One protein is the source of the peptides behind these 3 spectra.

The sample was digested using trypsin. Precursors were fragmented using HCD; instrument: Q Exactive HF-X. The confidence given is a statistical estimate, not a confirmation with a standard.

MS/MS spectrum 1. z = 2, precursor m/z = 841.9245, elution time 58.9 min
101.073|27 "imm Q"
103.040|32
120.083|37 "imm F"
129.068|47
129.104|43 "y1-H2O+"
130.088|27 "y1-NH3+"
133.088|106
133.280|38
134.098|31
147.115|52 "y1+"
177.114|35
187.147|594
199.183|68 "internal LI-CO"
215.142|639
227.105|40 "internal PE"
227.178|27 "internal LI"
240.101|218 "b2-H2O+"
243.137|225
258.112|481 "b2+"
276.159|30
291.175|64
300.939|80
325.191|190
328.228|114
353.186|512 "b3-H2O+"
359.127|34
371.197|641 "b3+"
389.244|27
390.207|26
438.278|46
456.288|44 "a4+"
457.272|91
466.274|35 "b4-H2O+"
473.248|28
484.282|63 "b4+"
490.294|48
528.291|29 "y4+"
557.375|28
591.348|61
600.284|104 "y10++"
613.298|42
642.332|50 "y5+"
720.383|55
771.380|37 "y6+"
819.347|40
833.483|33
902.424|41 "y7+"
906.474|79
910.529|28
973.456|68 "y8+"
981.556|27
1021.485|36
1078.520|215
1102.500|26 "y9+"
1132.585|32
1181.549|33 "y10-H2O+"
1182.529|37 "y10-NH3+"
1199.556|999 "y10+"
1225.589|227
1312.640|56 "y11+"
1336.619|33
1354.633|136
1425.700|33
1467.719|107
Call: EQLIPEAMENFSFK (almost certain)

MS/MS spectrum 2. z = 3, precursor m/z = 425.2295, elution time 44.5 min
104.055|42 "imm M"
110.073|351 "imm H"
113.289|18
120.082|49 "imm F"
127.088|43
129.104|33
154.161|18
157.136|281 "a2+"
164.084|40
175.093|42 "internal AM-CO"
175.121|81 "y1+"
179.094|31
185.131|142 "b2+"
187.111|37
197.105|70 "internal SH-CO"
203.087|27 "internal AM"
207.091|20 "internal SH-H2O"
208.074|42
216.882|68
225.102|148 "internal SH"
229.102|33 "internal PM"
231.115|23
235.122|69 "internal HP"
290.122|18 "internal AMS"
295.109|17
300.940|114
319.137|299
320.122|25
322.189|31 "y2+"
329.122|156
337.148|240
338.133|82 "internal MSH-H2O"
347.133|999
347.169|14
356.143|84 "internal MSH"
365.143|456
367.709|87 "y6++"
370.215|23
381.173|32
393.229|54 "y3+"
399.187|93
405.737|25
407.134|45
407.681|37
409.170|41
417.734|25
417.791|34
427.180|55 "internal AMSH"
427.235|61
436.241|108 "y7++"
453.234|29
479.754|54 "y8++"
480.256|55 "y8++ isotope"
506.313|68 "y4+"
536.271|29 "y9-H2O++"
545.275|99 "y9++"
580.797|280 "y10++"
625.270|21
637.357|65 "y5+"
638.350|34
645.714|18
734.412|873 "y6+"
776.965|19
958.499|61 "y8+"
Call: LAMSHPMIAFR (almost certain)

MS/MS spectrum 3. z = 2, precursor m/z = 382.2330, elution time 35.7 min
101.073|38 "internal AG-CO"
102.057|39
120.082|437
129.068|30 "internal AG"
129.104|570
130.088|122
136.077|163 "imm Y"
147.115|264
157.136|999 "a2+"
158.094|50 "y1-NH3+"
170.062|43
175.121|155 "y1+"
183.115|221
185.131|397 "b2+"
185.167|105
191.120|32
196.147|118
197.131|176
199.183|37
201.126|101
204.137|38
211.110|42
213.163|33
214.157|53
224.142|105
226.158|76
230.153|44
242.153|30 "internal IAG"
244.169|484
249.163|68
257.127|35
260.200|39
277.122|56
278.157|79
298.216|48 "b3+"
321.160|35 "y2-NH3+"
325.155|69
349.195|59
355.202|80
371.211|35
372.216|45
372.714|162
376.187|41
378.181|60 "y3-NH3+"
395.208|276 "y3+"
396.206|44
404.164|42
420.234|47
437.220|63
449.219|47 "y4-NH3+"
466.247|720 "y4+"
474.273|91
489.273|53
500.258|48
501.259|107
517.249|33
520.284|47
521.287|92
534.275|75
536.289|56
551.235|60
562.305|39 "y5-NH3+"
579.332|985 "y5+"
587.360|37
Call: AIIAGYR (highly likely)

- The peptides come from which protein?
  DNA mismatch repair protein MutL (mutL, A0AAW8R8T0, Carnobacterium divergens).

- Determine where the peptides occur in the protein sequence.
  LAMSHPMIAFR (177-187), AIIAGYR (266-272), EQLIPEAMENFSFK (328-341).

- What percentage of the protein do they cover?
  Coverage 5% (32/661 residues).